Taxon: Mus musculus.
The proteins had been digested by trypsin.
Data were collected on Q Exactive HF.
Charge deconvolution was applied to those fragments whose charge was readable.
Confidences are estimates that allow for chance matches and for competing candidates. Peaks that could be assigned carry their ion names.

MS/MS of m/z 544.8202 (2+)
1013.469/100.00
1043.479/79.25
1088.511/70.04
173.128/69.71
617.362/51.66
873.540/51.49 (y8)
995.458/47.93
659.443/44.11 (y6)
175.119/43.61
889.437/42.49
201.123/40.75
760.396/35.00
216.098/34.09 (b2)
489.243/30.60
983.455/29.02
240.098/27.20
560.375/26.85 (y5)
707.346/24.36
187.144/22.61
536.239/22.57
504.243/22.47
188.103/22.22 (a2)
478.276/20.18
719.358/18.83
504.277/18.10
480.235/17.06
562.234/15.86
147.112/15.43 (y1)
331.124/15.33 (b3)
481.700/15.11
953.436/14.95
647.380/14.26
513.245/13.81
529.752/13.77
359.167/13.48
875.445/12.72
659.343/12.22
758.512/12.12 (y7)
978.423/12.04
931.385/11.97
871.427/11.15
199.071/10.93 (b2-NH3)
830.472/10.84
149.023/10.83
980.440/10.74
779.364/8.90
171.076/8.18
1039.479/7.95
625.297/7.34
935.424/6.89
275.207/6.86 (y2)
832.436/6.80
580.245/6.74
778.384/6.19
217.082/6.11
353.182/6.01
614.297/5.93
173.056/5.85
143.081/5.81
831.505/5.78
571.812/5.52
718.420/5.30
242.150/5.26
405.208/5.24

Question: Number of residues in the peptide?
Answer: 10 amino acid residues.

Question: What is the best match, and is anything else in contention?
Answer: NTDVVATLKK
Est. probability: 0.99
Close rivals: none in contention